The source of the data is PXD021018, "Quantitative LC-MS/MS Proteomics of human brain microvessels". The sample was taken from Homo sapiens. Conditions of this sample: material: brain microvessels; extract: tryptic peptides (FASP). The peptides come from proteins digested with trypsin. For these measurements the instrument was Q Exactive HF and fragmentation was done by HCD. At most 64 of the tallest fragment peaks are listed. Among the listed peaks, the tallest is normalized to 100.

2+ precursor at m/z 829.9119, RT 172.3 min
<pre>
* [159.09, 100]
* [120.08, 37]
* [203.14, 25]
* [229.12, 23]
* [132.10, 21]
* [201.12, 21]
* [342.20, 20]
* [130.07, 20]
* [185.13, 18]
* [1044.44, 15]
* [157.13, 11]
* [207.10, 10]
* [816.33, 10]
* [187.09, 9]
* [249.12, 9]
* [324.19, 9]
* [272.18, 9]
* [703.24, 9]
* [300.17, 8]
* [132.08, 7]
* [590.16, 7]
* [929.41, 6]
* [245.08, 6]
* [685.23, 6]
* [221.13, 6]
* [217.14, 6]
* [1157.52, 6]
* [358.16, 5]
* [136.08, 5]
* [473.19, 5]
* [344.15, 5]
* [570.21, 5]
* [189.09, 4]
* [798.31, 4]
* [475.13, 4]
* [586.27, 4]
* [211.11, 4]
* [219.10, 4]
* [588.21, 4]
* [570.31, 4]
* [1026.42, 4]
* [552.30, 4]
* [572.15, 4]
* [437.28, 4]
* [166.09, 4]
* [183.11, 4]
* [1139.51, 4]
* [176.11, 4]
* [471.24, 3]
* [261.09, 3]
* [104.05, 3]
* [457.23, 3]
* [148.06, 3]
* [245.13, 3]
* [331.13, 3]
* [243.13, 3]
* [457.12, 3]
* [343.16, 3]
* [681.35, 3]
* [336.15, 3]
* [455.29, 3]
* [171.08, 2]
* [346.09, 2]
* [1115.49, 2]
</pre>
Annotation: 132.10 y1 | 203.14 y2 | 229.12 b2 | 342.20 b3 | 455.29 b4 | 570.31 b5 | 929.41 b8 | 1044.44 b9 | 1157.52 b10 | 185.13 y2-H2O | 211.11 b2-H2O | 324.19 b3-H2O | 437.28 b4-H2O | 552.30 b5-H2O | 681.35 b6-H2O | 1026.42 b9-H2O | 1139.51 b10-H2O | 201.12 a2 | 245.08 internal-DE | 272.18 internal-LW-CO | 300.17 internal-LW | 344.15 internal-DDL | 346.09 internal-DDD | 358.16 internal-LDE | 471.24 internal-LLDE | 473.19 internal-LDED | 475.13 internal-DEDD | 159.09 imm W
Best hit: EVLLDEDDDLWIAL
How sure: confident
Modifications: none; Molecular formula: C75H115N15O27; Calculated monoisotopic mass: 1657.8087 Da; Error: +0.3 ppm; Matched intensity: 60%; Species: Homo sapiens; Observed mass: 1657.809 Da; Specificity: one end was not made by the enzyme; Order taken from the database: E1-V2, E6-D8, W11-I12